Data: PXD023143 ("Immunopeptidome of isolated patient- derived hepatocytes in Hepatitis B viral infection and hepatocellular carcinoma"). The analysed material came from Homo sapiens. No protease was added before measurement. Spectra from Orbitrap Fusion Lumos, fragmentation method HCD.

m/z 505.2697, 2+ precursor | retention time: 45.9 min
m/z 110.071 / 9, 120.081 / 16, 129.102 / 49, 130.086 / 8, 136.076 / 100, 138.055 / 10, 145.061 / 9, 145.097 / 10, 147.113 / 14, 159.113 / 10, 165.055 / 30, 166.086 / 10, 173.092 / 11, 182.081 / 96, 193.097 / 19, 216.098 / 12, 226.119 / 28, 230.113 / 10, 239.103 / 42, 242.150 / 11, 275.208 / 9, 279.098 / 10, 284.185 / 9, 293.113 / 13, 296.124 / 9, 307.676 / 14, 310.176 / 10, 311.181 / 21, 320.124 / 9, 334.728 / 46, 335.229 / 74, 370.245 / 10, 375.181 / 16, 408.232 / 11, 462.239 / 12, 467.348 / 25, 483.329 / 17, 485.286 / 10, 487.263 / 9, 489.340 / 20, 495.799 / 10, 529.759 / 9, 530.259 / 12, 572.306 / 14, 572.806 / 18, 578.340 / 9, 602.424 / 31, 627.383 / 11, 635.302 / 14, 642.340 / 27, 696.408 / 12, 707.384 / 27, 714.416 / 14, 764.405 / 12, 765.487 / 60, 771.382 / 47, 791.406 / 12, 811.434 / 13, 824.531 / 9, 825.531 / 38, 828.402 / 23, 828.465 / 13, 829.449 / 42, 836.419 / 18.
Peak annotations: [(182.081, "y1 +Y"), (296.124, "y2 +N"), (370.245, "b3 +KIQ"), (483.329, "b4 +I"), (627.383, "b6 +SG"), (714.416, "b7 +S"), (828.465, "b8 +N"), (279.098, "y2-NH3"), (696.408, "b7-H2O"), (811.434, "b8-NH3"), (136.076, "immonium Y")]
Peptide: KIQISGSNY, 0.99
Modifications: none
Molecular formula: C44H72N12O15
Bonds covered: 5 of 8
From protein: E3 ubiquitin-protein ligase XIAP (XIAP, P98170)
Residues: 396-404
Taxon: Homo sapiens
Order taken from the database: K1-Q3, S5-G6